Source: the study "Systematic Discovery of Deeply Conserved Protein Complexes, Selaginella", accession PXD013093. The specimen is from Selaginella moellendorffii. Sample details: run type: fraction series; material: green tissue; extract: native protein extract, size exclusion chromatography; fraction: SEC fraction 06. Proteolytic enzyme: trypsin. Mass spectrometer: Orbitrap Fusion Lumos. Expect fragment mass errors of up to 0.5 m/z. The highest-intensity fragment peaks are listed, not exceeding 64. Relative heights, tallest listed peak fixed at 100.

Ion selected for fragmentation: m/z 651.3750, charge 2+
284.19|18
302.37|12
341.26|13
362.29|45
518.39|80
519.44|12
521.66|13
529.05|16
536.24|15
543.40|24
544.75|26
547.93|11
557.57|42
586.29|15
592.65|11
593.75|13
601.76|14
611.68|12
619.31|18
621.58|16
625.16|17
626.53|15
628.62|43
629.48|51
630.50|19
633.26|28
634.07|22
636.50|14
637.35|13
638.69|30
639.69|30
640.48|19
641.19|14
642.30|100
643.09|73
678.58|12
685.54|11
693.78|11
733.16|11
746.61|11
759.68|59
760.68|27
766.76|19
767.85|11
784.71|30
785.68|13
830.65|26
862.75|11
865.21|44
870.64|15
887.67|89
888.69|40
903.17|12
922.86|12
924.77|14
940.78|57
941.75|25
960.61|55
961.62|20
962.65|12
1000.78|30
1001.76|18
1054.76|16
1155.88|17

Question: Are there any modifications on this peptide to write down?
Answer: No, there is none to report.

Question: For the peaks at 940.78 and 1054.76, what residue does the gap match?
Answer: Gap of 113.98 observed, consistent with residue mass 114.04 for asparagine (N).

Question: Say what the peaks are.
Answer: y3 (362.29), y5 (518.39), y7 (759.68), y8 (887.67), y9 (1000.78), y10 2+ (557.57), b3 (302.37), b5 (543.40), b7 (784.71), b9 (940.78), b10 (1054.76), b11 (1155.88), y8-NH3 (870.64), b3-H2O (284.19), b6-H2O (638.69), b7-H2O (766.76), precursor-H2O 2+ (642.30), y5 isotope (519.44), y7 isotope (760.68), b7-H2O isotope (767.85), b7 isotope (785.68), y8 isotope (888.69), b9 isotope (941.75), y9 isotope (1001.76)

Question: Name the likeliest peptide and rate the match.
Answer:
1. TSLLQIQGVNTK: near certain

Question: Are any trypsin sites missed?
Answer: Zero missed sites.

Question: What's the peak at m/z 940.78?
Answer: The ion at m/z 940.78 is b9, corresponding to the first 9 residues (TSLLQIQGV), charge 1+.